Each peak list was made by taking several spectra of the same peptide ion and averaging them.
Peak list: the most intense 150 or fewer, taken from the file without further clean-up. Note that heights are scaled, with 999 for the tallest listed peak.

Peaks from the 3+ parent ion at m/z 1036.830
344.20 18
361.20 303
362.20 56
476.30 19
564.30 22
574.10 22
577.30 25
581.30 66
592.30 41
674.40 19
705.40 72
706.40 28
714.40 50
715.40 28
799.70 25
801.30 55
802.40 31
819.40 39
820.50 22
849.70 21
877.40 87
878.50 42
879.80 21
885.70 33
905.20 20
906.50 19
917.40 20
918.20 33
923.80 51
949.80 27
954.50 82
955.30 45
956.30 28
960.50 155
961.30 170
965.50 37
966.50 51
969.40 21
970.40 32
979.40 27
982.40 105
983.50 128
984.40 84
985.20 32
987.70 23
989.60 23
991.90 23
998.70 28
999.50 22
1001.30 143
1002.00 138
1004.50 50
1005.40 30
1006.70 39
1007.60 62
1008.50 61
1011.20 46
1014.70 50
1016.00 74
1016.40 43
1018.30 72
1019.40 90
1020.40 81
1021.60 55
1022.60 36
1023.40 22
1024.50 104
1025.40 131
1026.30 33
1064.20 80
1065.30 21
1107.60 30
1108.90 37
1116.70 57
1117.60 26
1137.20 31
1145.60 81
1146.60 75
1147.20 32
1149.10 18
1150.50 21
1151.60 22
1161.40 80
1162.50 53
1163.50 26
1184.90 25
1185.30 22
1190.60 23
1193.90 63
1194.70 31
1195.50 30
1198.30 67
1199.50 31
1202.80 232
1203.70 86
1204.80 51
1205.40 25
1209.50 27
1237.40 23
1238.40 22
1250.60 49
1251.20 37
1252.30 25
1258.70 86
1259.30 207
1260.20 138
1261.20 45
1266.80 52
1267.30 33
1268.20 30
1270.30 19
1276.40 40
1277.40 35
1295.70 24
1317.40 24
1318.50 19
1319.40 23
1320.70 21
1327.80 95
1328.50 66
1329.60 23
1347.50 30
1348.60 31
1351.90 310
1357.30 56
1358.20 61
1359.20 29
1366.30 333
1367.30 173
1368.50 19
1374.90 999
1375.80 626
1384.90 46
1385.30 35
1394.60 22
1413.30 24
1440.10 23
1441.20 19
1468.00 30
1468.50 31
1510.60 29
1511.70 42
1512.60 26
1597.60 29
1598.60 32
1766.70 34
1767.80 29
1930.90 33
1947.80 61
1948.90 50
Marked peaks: 361.20 is y_2; 476.30 is y_3; 577.30 is y_4; 714.40 is y_5; 877.40 is y_6; 1024.50 is y_7; 1161.40 is y_8; 1347.50 is y_10; 1510.60 is y_11; 1597.60 is y_12; 1064.20 is y_17++; 1145.60 is y_18++; 1202.80 is y_19++; 1259.30 is y_20++; 1327.80 is y_21++; 592.30 is b_5; 705.40 is b_6; 819.40 is b_7; 982.40 is b_8; 1511.70 is b_13; 1374.90 is b_23++; 1295.70 is b_11-H2O; 954.50 is a_8; 960.50 is y_23-H2O+++ or y_23-NH3+++; 362.20 is y_2 iso1; 706.40 is b_6 iso1; 715.40 is y_5 iso1; 820.50 is b_7 iso1; 878.50 is y_6 iso1; 1162.50 is y_8 iso1; 1348.60 is y_10 iso1; 1512.60 is b_13 iso1
Sequence: VIQNHLNYPFSVVSYADHFYHTDWR (confidence 99%)
Calculated monoisotopic mass: 3107.4678 Da; Intensity explained: 34%; Bond coverage: 15 of 24; Source protein: Nidogen-2 (Nid2, B5DFC9); Position in protein: 1331-1355; Stretches of unproven order: V1-N4, P9-V13, A16-D17, W24-R25

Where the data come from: Taxon: Rattus norvegicus. Fragmentation was carried out by CID. Fragments were measured at unit resolution, so match them within 0.5 m/z.